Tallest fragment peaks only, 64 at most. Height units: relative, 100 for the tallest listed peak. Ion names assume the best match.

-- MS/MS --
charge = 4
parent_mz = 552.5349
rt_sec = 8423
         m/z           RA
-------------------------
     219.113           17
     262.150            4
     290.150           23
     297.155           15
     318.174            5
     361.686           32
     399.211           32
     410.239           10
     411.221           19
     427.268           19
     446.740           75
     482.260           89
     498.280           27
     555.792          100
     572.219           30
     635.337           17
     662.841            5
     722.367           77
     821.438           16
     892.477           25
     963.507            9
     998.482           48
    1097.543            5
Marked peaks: int. FA (219.113) | y2 (262.150) | int. FAA (290.150) | y5^2 (318.174) | y6^2 (361.686) | y3 (399.211) | b4-NH3 (410.239) | y7^2 (411.221) | b4 (427.268) | y8^2 (446.740) | y9^2 (482.260) | y4 (498.280) | y10^2 (555.792) | int. PTEED (572.219) | y5 (635.337) | y12^2 (662.841) | y6 (722.367) | y7 (821.438) | y8 (892.477) | y9 (963.507) | b9 (998.482) | b10 (1097.543)
Candidate peptides:
1. GKLQPTEEDVFAAVSHVHSR (high)
Mods: none; Theoretical neutral mass: 2206.1131 Da; Explained intensity: 98%; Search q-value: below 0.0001; Protein match: Amidophosphoribosyltransferase (purF, Q88LD5); Location: 143-162; Precursor neutral mass: 2206.110 Da; Order not fixed by the main ion series: G1-Q4, P5-E8, S19-R20

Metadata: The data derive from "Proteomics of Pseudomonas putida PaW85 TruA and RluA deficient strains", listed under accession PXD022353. In terms of species, the sample is from Pseudomonas putida KT2440. Experimental condition: strain: PaW85 (KT2440 isogenic); material: whole cells; genotype: wild type; medium: M9 glucose + casamino acids; time: mid-log phase. The proteins were cleaved with trypsin. Spectrometer: LTQ Orbitrap XL.